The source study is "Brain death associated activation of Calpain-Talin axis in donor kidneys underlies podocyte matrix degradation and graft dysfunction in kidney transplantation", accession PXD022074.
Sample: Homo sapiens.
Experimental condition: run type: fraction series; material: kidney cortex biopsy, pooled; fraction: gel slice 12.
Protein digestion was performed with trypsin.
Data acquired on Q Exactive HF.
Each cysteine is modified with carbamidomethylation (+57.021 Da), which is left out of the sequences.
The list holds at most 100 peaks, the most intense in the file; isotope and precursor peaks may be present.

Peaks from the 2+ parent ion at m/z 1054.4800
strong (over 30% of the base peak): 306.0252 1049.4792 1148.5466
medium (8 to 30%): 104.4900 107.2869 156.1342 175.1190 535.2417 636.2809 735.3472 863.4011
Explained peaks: {"175.1190": "y1", "636.2809": "y5", "735.3472": "y6", "863.4011": "y7", "1049.4792": "y8", "1148.5466": "y9"}
First choice: (-17.03)-QIANSQDGYVWQVTDMNR
Confidence: 0.90
PTMs: cyclisation to pyroglutamate on the N-terminus | Monoisotopic mass: 2106.9429 Da | Precursor mass error: +1.2 ppm | Explained intensity: 54% | Backbone bonds with an ion: 6 of 17 | Organism: Homo sapiens | Observed mass: 2106.945 Da | Stretches of unproven order: Q1-Y9, T14-N17